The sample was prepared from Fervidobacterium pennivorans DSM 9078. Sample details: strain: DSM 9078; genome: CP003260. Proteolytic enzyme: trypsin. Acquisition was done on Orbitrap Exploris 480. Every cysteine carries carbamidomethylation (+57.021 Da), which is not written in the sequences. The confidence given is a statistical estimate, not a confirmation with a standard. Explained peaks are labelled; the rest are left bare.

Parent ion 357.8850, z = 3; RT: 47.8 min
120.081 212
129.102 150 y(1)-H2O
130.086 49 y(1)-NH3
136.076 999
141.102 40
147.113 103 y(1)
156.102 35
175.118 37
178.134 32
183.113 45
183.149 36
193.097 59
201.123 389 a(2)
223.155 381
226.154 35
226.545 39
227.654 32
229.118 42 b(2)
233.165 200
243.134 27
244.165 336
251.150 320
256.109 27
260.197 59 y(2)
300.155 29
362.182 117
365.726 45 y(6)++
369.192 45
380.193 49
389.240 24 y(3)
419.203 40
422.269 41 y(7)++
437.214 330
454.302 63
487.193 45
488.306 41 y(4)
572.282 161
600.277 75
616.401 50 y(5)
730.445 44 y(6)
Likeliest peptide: DILNKVELK
Match confidence: 99%
Next best: -
Chemical formula: C48H86N12O15; Calculated monoisotopic mass: 1070.6336 Da; Mass error: -0.4 ppm; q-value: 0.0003; Organism: Fervidobacterium pennivorans